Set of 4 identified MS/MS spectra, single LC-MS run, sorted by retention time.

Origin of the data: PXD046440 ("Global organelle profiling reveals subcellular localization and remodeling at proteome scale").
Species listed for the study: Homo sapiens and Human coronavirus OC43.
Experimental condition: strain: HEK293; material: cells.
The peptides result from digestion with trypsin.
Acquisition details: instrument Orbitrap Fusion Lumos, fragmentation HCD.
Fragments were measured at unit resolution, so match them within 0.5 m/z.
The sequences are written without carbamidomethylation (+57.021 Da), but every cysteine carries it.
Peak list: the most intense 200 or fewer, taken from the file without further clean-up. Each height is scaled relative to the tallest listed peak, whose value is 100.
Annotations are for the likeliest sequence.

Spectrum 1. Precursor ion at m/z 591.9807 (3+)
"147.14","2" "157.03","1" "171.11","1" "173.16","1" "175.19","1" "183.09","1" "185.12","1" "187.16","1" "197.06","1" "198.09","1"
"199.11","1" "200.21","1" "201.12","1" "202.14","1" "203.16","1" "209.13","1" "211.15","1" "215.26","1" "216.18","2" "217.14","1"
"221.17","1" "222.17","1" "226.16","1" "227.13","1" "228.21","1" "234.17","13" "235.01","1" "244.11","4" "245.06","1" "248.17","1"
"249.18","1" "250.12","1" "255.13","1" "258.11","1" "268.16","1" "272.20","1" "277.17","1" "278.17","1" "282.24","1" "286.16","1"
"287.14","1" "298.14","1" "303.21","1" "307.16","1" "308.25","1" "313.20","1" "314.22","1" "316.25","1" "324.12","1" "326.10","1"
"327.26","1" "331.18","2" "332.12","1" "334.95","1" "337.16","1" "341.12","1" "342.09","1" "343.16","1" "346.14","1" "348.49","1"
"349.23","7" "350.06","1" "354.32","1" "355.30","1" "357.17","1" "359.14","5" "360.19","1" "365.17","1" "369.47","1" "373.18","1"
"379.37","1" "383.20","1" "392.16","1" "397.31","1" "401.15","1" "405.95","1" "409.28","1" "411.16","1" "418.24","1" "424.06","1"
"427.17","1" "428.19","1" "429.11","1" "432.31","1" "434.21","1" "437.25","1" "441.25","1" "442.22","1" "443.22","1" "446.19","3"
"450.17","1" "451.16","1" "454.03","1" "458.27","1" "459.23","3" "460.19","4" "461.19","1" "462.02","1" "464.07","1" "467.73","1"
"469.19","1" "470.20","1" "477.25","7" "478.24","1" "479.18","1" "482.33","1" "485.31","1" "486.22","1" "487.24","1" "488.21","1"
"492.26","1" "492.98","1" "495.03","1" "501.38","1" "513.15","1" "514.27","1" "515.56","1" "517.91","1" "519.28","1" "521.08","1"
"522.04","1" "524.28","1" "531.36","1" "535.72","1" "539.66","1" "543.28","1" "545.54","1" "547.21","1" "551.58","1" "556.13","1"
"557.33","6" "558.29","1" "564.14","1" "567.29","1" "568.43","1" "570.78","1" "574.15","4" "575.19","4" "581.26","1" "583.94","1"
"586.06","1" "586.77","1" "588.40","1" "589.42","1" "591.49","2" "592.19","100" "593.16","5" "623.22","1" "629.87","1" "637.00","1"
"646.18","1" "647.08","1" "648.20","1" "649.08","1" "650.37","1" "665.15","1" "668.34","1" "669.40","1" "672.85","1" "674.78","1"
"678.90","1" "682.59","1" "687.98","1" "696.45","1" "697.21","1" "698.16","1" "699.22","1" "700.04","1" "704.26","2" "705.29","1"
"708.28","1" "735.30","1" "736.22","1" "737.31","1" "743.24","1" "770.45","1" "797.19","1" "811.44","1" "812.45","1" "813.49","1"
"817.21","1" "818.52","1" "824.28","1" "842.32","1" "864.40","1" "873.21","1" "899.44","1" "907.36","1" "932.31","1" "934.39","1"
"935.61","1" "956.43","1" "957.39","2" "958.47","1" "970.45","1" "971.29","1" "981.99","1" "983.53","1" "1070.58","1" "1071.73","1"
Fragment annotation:
- y3 +PSR, 359.14
- y4 +Q, 487.24
- y6 +GC, 704.26
- b3 +RLL, 383.20
- b5 +AL, 567.29
- b6 +T, 668.34
- b9 +SSD, 957.39
- b10 +L, 1070.58
- y3-NH3, 342.09
- y3 isotope, 360.19
- b5 isotope, 568.43
- y6 isotope, 705.29
- b9 isotope, 958.47
- b10 isotope, 1071.73
Hits:
#1 RLLALTSSDLGCQPSR - 99%
Error: -0.0 ppm; Taxon: Homo sapiens; Measured neutral mass: 1772.920 Da; Order not fixed by the main ion series: R1-L3, A4-L5, S7-D9, G11-C12, P14-R16

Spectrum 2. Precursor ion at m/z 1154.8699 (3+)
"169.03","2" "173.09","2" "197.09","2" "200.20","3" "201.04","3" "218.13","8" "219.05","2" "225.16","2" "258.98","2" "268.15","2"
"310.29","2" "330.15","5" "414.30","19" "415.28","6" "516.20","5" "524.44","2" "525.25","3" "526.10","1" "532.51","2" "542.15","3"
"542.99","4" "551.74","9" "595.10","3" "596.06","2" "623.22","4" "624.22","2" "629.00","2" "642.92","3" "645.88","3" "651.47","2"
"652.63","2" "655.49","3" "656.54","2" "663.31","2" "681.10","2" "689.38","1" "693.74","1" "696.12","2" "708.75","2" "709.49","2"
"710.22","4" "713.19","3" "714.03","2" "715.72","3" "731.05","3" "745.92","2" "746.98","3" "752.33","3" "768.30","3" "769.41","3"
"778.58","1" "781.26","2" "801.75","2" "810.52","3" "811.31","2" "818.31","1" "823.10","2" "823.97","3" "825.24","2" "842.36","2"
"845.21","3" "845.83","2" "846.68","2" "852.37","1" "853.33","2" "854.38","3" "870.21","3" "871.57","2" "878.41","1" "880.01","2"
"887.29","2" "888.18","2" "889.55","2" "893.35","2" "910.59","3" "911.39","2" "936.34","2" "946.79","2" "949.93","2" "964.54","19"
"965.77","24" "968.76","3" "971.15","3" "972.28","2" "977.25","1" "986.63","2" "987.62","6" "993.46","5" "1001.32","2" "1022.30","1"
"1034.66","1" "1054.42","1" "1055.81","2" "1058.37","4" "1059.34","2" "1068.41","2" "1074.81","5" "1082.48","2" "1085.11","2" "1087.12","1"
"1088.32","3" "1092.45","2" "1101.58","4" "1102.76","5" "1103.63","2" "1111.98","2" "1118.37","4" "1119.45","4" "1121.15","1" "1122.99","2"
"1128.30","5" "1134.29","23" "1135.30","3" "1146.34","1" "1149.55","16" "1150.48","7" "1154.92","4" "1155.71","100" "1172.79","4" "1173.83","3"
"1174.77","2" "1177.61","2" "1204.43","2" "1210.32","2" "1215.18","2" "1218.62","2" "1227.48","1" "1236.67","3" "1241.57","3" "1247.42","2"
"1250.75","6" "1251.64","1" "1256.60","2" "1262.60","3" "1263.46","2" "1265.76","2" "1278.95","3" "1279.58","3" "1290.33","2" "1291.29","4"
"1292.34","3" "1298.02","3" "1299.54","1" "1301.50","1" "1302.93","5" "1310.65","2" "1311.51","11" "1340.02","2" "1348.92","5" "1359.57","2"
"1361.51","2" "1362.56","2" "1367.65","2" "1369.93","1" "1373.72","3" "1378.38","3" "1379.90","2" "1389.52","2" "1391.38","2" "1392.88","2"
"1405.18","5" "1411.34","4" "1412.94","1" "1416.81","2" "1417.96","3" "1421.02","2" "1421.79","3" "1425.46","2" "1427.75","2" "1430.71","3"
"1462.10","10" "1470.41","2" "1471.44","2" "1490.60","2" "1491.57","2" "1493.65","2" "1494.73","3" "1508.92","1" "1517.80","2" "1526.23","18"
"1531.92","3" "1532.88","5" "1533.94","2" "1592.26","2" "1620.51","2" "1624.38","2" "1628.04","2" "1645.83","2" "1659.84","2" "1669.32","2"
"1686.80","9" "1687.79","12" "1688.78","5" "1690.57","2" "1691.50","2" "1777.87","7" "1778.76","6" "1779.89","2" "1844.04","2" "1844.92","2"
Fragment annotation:
- y2 +AK, 218.13
- y4 +PV, 414.30
- y5 +Q, 542.15
- y6 +L, 655.49
- y7 +L, 768.30
- y9 +PV, 964.54
- y10 +H, 1101.58
- y10++, 551.74
- y11 +A, 1172.79
- y12++ +E, 651.47
- y13 +D, 1416.81
- y14 +D, 1531.92
- y17 +AQI, 1844.04
- y20++ +AEE, 1087.12
- y26++, 1421.02
- b6, 623.22
- b7 +S, 710.22
- b8 +C, 870.21
- b10 +TM(ox), 1118.37
- b12 +GD, 1290.33
- b12++, 645.88
- b13 +A, 1361.51
- b14 +E, 1490.60
- b14++, 745.92
- b15++ +E, 810.52
- b16 +A, 1690.57
- b16++, 845.83
- y5-NH3, 525.25
- b2-H2O, 225.16
- b8-H2O, 852.37
- y4 isotope, 415.28
- y5-NH3 isotope, 526.10
- b6 isotope, 624.22
- y6 isotope, 656.54
- y11 isotope, 1173.83
- b13 isotope, 1362.56
- b14 isotope, 1491.57
- b16 isotope, 1691.50
- y17 isotope, 1844.92
Hits:
#1 LEGADHSCTM(ox)GDAEEAQIDDEAHPVLLQPVAK - 90%
Error: +4.7 ppm; Taxon: Homo sapiens; Measured neutral mass: 3461.588 Da; Order not fixed by the main ion series: L1-H6, T9-M10, G11-D12, Q17-I18, P24-V25, P29-V30, A31-K32

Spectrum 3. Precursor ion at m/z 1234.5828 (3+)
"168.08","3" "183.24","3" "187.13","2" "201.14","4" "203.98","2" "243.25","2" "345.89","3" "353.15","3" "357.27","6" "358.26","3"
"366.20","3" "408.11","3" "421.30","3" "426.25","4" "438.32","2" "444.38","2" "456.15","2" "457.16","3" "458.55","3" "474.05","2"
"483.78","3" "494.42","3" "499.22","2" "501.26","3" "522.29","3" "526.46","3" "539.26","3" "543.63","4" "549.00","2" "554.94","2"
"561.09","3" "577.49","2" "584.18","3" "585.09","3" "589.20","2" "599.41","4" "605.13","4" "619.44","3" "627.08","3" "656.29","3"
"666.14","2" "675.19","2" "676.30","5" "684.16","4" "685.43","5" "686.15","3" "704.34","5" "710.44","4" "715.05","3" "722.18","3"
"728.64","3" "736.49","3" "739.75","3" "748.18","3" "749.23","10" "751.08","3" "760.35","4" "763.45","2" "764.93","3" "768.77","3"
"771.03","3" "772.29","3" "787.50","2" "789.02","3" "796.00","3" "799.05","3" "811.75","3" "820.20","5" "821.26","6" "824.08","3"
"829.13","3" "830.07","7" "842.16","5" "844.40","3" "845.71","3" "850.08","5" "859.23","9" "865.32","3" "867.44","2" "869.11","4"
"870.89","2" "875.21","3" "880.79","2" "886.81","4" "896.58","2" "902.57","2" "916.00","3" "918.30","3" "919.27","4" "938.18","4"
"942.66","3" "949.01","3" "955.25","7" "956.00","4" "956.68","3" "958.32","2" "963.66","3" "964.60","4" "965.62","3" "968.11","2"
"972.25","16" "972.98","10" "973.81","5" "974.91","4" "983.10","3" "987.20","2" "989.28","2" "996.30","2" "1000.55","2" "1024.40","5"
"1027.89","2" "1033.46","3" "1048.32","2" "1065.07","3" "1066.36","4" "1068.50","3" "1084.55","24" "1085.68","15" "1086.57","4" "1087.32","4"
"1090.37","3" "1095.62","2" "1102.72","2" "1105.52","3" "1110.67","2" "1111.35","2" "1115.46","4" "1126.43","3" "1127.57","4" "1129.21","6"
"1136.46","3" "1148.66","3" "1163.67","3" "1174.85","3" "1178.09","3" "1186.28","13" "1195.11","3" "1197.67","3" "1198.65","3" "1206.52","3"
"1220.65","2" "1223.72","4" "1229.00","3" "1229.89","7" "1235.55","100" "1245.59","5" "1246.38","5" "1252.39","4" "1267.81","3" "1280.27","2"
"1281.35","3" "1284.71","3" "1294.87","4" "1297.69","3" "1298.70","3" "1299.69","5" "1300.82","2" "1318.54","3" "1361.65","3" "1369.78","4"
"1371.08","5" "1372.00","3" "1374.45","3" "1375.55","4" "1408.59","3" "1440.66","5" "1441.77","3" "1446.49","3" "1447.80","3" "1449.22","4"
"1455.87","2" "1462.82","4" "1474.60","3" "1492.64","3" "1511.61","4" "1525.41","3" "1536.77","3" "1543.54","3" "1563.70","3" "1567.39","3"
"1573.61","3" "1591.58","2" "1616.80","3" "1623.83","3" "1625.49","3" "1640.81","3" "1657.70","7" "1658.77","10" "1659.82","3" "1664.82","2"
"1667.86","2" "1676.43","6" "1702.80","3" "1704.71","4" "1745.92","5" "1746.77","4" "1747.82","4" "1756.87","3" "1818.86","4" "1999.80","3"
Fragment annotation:
- y3 +PLK, 357.27
- y5 +FT, 605.13
- y6 +A, 676.30
- y7 +S, 763.45
- y10 +PHS, 1084.55
- y11 +L, 1197.67
- y12 +T, 1298.70
- y13 +A, 1369.78
- y14 +A, 1440.66
- y16 +GC, 1657.70
- y17 +V, 1756.87
- y30++, 1567.39
- b3 +SQH, 353.15
- b6 +TDD, 684.16
- b8 +SA, 842.16
- b9 +L, 955.25
- b10 +C, 1115.46
- b11 +M, 1246.38
- b13 +SL, 1446.49
- b18++, 972.98
- b34+++, 1186.28
- y28-NH3+++ or y28-H2O+++, 972.25
- y10 isotope, 1085.68
- y11 isotope, 1198.65
- y14 isotope, 1441.77
Hits:
#1 SQHTDDSALCMSLSGLNQVGCAATLPHSSAFTPLK - 99%
Error: -0.5 ppm; Taxon: Homo sapiens; Measured neutral mass: 3700.727 Da; Order not fixed by the main ion series: S1-H3, T4-D5, S7-A8, S12-L13, S14-Q18, G20-C21, P26-S28, F31-T32, P33-L34

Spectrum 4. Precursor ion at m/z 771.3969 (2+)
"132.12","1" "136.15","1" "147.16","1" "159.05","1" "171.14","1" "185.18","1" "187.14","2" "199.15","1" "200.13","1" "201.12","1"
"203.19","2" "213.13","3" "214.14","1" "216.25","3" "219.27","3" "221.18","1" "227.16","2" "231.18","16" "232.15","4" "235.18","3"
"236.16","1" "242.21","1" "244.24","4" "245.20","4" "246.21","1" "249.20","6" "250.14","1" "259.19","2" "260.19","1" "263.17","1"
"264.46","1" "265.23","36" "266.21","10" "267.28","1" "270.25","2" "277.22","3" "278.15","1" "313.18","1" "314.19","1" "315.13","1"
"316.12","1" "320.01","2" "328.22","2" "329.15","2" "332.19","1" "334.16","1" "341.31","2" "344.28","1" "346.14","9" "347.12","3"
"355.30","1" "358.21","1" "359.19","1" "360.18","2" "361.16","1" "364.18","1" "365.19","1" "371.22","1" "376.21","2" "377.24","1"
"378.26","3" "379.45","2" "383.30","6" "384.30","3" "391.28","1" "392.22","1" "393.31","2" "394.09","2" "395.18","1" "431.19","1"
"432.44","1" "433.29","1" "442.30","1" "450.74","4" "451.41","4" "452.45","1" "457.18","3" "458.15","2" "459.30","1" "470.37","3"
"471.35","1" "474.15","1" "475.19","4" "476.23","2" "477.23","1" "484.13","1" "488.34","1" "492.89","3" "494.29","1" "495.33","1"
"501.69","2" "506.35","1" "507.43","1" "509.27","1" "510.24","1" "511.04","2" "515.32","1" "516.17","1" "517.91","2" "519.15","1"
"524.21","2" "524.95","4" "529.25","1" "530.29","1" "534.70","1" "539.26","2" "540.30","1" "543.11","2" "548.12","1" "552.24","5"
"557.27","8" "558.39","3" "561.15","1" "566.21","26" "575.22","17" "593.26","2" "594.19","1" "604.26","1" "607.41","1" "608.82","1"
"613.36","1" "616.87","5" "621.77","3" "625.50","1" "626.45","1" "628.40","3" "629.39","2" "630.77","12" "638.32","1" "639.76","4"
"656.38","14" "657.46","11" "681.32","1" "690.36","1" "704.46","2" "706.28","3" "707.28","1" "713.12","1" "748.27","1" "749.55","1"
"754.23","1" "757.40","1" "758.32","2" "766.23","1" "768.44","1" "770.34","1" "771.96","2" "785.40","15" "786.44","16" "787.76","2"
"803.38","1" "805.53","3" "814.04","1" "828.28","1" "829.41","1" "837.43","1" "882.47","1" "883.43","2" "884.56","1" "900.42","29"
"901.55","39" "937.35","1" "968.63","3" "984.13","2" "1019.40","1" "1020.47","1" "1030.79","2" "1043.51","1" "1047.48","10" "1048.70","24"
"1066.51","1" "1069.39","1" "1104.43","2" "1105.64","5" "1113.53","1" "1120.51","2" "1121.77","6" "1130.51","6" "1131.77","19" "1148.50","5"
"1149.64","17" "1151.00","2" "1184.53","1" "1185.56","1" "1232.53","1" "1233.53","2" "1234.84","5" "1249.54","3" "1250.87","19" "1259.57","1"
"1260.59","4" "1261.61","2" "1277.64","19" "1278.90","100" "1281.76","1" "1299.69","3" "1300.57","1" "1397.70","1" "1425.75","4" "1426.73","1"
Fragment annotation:
- y2 +FV, 265.23
- y3 +E, 394.09
- b3 +RLI, 383.30
- b4 +S, 470.37
- b5 +S, 557.27
- b6 +V, 656.38
- b7 +E, 785.40
- b8 +D, 900.42
- b9 +F, 1047.48
- b10 +T, 1148.50
- b10++, 575.22
- b11 +E, 1277.64
- b8-NH3, 883.43
- b10-H2O, 1130.51
- b11-NH3, 1260.59
- a6, 628.40
- b5 isotope, 558.39
- b8-NH3 isotope, 884.56
- b11-NH3 isotope, 1261.61
Hits:
#1 RLISSVEDFTEFV - 99%
Error: +1.2 ppm; Taxon: Homo sapiens; Measured neutral mass: 1540.779 Da; Order not fixed by the main ion series: R1-I3, F12-V13